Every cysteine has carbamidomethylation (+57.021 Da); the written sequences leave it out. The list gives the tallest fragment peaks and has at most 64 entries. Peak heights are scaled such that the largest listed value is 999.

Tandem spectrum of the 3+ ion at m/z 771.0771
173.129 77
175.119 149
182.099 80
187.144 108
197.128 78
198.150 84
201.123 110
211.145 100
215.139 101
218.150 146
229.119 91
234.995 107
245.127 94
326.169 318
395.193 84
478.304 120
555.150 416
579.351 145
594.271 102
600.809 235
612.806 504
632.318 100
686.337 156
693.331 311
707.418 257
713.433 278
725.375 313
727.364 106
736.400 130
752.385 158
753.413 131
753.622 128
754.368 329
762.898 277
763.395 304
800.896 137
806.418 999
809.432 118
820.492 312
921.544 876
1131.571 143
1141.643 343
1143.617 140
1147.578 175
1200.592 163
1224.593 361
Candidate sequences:
  VGADNHVLPLDCVTLQTFLAK | confident
Modified residues: only the fixed ones
Chemical formula: C103H167N27O31S
Calculated monoisotopic mass: 2310.2042 Da
Mass error: +2.3 ppm
Bonds covered: 10 of 20
Protein's organism: Homo sapiens
Residues whose order the peaks leave open: V1-H6, P9-D11, C12-V13, F18-L19, A20-K21
Marked peaks: 201.123 -> y2-NH3 | 218.150 -> y2 | 326.169 -> PLD internal | 395.193 -> b8-NH3++ | 478.304 -> y4 | 579.351 -> y5 | 594.271 -> b6 | 693.331 -> b7 | 707.418 -> y6 | 753.413 -> y13++ | 806.418 -> b8 | 820.492 -> y7 | 921.544 -> y8 | 1131.571 -> b11

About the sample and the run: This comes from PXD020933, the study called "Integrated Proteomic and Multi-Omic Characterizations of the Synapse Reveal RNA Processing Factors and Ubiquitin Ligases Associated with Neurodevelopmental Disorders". Organisms in this study: Homo sapiens and Mus musculus. Experimental condition: strain: hiPSC-derived induced neurons; material: induced neurons; time: 3 weeks; extract: postsynaptic density fraction. Protease used: trypsin. Acquisition details: instrument Q Exactive, fragmentation HCD.